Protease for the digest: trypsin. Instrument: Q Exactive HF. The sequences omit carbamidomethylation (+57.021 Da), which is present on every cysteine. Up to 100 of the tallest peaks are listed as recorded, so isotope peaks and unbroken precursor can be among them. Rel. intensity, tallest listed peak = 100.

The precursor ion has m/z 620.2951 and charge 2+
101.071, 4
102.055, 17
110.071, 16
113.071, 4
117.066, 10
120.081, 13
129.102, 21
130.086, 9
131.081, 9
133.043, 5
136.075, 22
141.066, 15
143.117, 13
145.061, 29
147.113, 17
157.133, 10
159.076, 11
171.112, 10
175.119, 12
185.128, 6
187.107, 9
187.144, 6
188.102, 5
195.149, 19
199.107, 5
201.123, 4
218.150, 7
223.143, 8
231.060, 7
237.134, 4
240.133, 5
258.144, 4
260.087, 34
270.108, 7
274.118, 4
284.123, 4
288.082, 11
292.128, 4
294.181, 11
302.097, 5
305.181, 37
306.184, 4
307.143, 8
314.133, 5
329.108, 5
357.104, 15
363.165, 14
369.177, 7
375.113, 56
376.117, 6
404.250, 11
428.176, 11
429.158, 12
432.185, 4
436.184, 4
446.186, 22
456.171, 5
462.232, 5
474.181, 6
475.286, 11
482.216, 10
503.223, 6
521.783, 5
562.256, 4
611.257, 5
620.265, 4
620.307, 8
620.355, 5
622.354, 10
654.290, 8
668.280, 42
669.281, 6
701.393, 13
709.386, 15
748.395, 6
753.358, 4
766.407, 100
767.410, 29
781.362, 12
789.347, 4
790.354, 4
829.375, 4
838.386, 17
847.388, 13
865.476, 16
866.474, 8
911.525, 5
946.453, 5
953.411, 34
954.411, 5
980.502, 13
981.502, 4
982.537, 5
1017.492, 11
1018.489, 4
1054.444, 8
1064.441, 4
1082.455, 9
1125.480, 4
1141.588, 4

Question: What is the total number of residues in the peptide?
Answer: The peptide has 13 residues.

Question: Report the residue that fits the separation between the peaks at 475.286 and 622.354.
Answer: The residue matching the gap of 147.068 is phenylalanine (F), residue mass 147.068.

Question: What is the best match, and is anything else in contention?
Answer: {"SGDDVGSFAVSAK": "99%"}

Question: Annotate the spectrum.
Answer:
147.113	y1
218.150	y2
305.181	y3
404.250	y4
475.286	y5
622.354	y6
709.386	y7
766.407	y8
865.476	y9
980.502	y10
145.061	b2
260.087	b3
375.113	b4
474.181	b5
129.102	y1-H2O
130.086	y1-NH3
201.123	y2-NH3
748.395	y8-H2O
357.104	b4-H2O
456.171	b5-H2O
117.066	a2
446.186	a5
240.133	AVS-H2O internal
258.144	AVS internal
274.118	GSF-H2O internal
288.082	GDD internal
292.128	GSF internal
363.165	GSFA internal
120.081	imm(F)
306.184	y3 isotope
376.117	b4 isotope
767.410	y8 isotope
866.474	y9 isotope
981.502	y10 isotope